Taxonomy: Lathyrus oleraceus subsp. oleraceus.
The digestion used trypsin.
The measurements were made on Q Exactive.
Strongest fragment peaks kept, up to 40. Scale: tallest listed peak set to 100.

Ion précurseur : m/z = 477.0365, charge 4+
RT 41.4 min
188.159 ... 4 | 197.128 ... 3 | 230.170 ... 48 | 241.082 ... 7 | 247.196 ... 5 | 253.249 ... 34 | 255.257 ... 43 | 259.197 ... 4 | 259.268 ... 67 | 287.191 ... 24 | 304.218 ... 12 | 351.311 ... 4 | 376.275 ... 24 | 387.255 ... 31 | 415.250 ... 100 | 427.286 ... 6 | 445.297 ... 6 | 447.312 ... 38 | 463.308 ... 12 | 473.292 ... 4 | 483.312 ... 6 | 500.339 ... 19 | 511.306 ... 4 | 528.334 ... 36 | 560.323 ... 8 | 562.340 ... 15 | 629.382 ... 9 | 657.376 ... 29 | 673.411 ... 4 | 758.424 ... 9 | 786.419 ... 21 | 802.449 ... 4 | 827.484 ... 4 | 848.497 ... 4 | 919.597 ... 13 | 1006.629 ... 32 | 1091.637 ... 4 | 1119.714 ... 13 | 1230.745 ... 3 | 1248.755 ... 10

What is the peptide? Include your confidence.
#1 (tmt)-GQIEELSK(tmt)N(deam)AK(tmt) (secure, 99%)

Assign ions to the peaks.
415.250 b2, 230.170 intact tag, 447.312 y2, 528.334 b3, 1006.629 y5, 387.255 a2, 657.376 b4, 376.275 y1, 287.191 b1, 786.419 b5, 500.339 a3, 562.340 y3, 919.597 y4, 1119.714 y6, 1248.755 y7, 758.424 a5, 629.382 a4, 560.323 int SK(tmt)N(deam), 445.297 int SK(tmt), 427.286 int SK(tmt)-H2O, 673.411 int LSK(tmt)N(deam), 473.292 int K(tmt)N(deam), 511.306 b3-NH3, 259.197 a1, 1230.745 y7-H2O

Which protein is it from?
Vicilin (P13918, Pisum sativum), residues 230 to 240 (not unique: other genes encoding it, 6).

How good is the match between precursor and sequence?
Calc. m/z 477.0370, error -1.0 ppm.

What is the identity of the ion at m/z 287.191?
The identity of the m/z 287.191 peak is b1: the first residue (G), charge 1+.

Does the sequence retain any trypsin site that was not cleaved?
Missed cleavage count: 1; located after K8.